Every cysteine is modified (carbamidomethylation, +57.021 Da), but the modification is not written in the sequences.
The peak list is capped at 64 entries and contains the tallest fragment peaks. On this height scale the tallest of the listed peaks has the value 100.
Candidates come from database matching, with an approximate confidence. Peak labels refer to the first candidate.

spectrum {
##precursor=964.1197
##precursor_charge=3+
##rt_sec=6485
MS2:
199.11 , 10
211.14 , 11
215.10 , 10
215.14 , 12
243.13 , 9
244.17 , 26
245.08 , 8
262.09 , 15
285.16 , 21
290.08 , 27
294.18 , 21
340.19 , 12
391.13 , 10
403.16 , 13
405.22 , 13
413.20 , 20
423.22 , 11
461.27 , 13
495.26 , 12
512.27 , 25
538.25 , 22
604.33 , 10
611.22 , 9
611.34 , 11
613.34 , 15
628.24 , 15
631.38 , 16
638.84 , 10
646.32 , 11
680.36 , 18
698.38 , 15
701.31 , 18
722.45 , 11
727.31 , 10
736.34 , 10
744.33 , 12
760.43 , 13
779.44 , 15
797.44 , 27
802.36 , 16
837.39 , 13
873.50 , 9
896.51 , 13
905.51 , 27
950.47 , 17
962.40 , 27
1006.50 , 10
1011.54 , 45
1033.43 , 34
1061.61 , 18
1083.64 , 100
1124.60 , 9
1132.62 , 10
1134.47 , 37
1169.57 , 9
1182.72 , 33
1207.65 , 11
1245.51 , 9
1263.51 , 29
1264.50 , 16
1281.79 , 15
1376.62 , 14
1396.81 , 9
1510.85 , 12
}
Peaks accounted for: 1011.54 (b10+), 1134.47 (y9+), 1033.43 (y8+), 1263.51 (y10+), 290.08 (int CE), 962.40 (y7+), 797.44 (b8+), 512.27 (b5+), 538.25 (y4+), 294.18 (y2+), 413.20 (int PTVD), 680.36 (b7-H2O+), 701.31 (y5+), 802.36 (y6+), 779.44 (b8-H2O+), 698.38 (b7+), 262.09 (int TC), 1376.62 (y11+), 896.51 (b9+), 403.16 (int CEL), 405.22 (y3-H2O+), 744.33 (y12-H2O++), 215.14 (int LT), 611.34 (b6+), 1207.65 (b12-H2O+), 423.22 (y3+), 199.11 (int PT), 391.13 (int TCE), 215.10 (int VD), 1245.51 (y10-H2O+), 1124.60 (b11+), 243.13 (int EL), 245.08 (int DE)
Sequences that fit: {"VPTVDVSVVDLTCELETACTYDEFK": "very high"}
Intensity explained: 53%
Bond coverage: 17 of 24
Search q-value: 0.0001
Source protein: Glyceraldehyde 3-phosphate dehydrogenase catalytic domain-containing protein (PANT1444_LOCUS10263, A0A7S0HLN7)
Position in protein: 7-31
Neutral mass: 2889.337 Da

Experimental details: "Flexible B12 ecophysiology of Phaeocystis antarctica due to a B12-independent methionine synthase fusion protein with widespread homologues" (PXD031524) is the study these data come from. The specimen is from Phaeocystis antarctica. The study examines how the Antarctic haptophyte Phaeocystis antarctica responds to a matrix of iron and vitamin B12 conditions, testing whether it requires B12. Cultures were analysed by label-free shotgun proteomics with proteogenomics, which detected a B12-independent methionine synthase fusion protein (MetE-fusion). The peptides come from proteins digested with trypsin. Mass spectrometer used: Q Exactive.